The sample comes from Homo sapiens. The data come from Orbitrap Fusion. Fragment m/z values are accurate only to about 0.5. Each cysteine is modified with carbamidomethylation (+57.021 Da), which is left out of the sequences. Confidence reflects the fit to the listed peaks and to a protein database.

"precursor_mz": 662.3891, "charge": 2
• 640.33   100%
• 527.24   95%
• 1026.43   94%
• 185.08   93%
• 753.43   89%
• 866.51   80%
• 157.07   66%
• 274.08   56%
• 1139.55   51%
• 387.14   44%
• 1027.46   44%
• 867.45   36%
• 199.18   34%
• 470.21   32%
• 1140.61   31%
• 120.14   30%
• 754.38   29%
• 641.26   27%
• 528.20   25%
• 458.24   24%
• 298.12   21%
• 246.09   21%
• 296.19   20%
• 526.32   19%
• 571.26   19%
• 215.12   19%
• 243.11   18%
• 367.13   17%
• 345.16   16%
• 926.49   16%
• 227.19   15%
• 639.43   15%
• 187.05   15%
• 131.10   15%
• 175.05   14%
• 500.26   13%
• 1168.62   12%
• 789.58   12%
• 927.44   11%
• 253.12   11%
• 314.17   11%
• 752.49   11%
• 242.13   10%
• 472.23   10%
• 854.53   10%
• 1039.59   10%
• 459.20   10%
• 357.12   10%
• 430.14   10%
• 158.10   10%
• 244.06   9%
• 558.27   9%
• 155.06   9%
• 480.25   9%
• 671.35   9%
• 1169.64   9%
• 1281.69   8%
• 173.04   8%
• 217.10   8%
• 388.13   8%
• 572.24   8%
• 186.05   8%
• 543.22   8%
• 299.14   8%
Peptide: AILCLLLGGVER(+10), confident
Mods: a heavy SILAC label on R12
Molecular formula: C52[13C]6H104N12[15N]4O16S
Monoisotopic mass: 1322.7620 Da
Precursor mass error: +1.3 ppm
Explained intensity: 64%
Bond coverage: 8 of 11
Species: Homo sapiens
Measured neutral mass: 1322.764 Da
Order not shown by the fragments: A1-I2, G9-V10, E11-R12
Peak labels:
314.17 → y2+
470.21 → y4+
527.24 → y5+
640.33 → y6+
753.43 → y7+
866.51 → y8+
1026.43 → y9+
1139.55 → y10+
298.12 → b3+
458.24 → b4+
571.26 → b5+
854.53 → b8+
296.19 → y2-H2O+
157.07 → a2+
430.14 → a4+
543.22 → a5+
185.08 → y1+ or b2+
459.20 → b4+ isotope
528.20 → y5+ isotope
572.24 → b5+ isotope
641.26 → y6+ isotope
754.38 → y7+ isotope
867.45 → y8+ isotope
1027.46 → y9+ isotope
1140.61 → y10+ isotope